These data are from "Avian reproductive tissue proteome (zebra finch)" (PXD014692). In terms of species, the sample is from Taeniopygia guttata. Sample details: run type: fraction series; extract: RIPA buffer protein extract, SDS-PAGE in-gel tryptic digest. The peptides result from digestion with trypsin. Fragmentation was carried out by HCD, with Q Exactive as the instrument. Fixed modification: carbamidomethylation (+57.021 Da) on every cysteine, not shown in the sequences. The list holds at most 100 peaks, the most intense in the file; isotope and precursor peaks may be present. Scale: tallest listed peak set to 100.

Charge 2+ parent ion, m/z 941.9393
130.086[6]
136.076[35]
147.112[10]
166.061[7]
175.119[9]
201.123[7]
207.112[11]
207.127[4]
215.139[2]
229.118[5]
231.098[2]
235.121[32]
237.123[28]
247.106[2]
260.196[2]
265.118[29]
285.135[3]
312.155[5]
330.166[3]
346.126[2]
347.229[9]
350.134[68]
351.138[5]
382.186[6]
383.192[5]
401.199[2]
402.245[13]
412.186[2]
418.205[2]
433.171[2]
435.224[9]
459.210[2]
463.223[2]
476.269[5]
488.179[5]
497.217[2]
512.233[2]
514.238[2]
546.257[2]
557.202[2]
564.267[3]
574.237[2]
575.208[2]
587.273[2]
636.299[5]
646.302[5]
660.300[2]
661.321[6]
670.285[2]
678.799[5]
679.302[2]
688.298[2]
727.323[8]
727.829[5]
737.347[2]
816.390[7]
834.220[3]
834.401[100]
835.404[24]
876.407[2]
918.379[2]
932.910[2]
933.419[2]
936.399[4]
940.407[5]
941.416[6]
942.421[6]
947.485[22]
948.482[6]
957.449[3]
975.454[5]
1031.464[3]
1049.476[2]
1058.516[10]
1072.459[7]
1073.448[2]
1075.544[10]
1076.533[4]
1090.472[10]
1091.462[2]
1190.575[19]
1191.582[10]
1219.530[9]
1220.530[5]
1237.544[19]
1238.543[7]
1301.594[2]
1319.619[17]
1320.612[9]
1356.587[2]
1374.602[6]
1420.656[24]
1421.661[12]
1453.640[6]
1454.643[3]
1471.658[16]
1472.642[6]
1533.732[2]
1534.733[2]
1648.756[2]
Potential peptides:
  YADLTEDQLPTCESLK	0.99
Modified residues: only the fixed ones | Monoisotopic mass: 1881.8666 Da | Precursor error: -1.4 ppm | Intensity explained: 60% | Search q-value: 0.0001
Assignments: y(1)-NH3 = 130.086 | imm Y = 136.076 | y(1) = 147.112 | int SL = 201.123 | a(2) = 207.112 | int LT = 215.139 | int DL = 229.118 | int TE = 231.098 | y(2) = 260.196 | int DLT-H2O = 312.155 | int DLT = 330.166 | int TED = 346.126 | y(3) = 347.229 | b(3) = 350.134 | b(3) 13C = 351.138 | a(4) = 435.224 | int DLTE = 459.210 | b(4) = 463.223 | y(4) = 476.269 | int PTCE = 488.179 | b(5)-H2O = 546.257 | b(5) = 564.267 | int PTCES = 575.208 | y(10)-NH3^2+ = 587.273 | y(5) = 636.299 | y(11)^2+ = 660.300 | int PTCESL = 688.298 | y(6) = 737.347 | y(7)-H2O = 816.390 | y(7) = 834.401 | y(7) 13C = 835.404 | b(8)-H2O = 918.379 | b(8) = 936.399 | y(8) = 947.485 | y(8) 13C = 948.482 | b(9)-H2O = 1031.464 | b(9) = 1049.476 | y(9)-NH3 = 1058.516 | y(9) = 1075.544 | y(10) = 1190.575 | y(10) 13C = 1191.582 | y(11)-H2O = 1301.594 | y(11) = 1319.619 | y(11) 13C = 1320.612 | y(12) = 1420.656 | y(12) 13C = 1421.661 | y(13) = 1533.732 | y(13) 13C = 1534.733 | y(14) = 1648.756